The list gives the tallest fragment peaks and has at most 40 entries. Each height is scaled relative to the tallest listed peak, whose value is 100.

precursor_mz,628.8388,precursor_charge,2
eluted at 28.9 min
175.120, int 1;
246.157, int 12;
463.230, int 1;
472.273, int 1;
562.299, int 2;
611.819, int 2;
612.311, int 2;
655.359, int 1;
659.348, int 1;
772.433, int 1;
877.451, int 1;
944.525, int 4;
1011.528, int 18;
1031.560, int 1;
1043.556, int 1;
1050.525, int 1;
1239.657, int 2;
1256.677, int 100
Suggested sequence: (cam)-RAEQLLQDAR (outside chance, 35%)
Precursor neutral mass: 1255.663 Da
Ions assigned: 175.120 is y1; 246.157 is y2; 655.359 is b5; 1011.528 is b8; 1043.556 is y9; 1256.677 is p

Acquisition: Species of origin: Homo sapiens. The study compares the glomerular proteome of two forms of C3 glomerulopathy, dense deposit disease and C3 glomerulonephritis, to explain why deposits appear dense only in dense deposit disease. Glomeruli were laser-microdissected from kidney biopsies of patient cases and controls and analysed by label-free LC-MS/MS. The sample: material: laser-microdissected glomeruli (FFPE kidney biopsy); clinical group: C3 glomerulonephritis. Enzyme used for proteolysis: trypsin.